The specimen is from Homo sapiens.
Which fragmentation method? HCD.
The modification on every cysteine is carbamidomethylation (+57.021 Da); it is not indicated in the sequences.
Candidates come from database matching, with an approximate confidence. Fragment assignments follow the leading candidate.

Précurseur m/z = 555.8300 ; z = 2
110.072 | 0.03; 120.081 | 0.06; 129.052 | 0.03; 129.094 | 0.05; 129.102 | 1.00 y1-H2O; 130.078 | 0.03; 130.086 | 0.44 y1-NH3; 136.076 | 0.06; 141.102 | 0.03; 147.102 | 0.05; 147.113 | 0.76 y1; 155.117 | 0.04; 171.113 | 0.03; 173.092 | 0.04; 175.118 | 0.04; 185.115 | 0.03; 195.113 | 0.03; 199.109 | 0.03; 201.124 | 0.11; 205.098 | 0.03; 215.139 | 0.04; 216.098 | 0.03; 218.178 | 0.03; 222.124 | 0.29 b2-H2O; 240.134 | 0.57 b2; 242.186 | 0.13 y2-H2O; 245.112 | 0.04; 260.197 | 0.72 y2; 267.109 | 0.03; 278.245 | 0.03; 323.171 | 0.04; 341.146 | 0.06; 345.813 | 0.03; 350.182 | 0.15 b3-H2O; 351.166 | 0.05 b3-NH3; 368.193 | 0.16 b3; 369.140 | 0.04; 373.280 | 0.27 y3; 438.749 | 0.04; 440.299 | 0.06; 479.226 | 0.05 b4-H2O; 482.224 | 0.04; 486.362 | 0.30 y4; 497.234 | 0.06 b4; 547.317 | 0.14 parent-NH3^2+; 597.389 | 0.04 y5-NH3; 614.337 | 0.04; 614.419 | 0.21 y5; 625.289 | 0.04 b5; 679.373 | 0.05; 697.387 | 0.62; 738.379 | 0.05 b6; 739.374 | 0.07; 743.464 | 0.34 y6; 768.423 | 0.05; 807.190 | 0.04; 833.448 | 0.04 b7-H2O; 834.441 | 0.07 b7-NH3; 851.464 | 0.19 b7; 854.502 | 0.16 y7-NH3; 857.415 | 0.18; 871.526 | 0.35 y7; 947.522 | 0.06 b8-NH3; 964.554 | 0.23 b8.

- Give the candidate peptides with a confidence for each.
  [Gln->pyro-Glu]-QKQEQLLLK
Estimated probability: 99%
Lower-ranked matches: nothing close

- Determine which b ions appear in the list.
  b2, b3, b4, b5, b6, b7 and b8.

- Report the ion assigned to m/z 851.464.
  The annotation at m/z 851.464 is b7, which stands for the first 7 residues (QKQEQLL), charge 1+.

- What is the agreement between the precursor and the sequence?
  The expected m/z is 555.8295, making the error +0.9 ppm.

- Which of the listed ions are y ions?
  y1, y2, y3, y4, y5, y6 and y7.